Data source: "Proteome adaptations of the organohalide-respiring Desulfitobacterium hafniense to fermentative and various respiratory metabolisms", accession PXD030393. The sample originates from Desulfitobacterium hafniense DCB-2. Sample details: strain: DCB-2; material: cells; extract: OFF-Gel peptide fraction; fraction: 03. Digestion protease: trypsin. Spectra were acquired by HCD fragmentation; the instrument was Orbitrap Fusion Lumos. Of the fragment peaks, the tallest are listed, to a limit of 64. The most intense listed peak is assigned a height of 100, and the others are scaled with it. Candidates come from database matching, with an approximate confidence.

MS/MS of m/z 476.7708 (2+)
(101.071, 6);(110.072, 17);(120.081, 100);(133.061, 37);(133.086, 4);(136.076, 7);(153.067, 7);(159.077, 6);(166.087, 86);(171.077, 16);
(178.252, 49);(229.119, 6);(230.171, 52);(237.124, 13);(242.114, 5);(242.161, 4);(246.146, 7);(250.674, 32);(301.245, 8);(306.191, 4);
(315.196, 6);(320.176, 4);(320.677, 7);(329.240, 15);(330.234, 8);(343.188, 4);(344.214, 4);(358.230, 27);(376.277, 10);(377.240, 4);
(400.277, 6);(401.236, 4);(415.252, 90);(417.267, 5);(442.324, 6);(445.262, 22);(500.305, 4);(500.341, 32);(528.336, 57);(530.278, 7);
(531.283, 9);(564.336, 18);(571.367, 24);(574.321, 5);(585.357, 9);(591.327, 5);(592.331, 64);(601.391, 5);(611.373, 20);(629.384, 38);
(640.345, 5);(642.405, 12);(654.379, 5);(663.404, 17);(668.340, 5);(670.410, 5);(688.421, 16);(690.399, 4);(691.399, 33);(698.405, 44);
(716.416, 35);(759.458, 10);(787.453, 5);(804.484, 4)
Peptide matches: {"(tmt)-QGITSAF": 0.99}
Mods: a TMT 6/10/11-plex tag on the N-terminus
Elemental formula: C40[13C]4H70N9[15N]O13
Precursor error: +4.4 ppm
Intensity explained: 55%
Neutral mass: 951.527 Da
Cleavage: one end was not made by the enzyme
Residues whose order the peaks leave open: none
Fragment matches:
| m/z | ion |
|---|---|
| 166.087 | y1 |
| 237.124 | y2 |
| 358.230 | b1 |
| 415.252 | b2 |
| 528.336 | b3 |
| 629.384 | b4 |
| 716.416 | b5 |
| 787.453 | b6 |
| 611.373 | b4-18 |
| 698.405 | b5-18 |
| 330.234 | a1 |
| 500.341 | a3 |
| 601.391 | a4 |
| 688.421 | a5 |
| 759.458 | a6 |
| 159.077 | int. SA |
| 101.071 | imm Q |
| 120.081 | imm F |
| 230.171 | cleaved tag |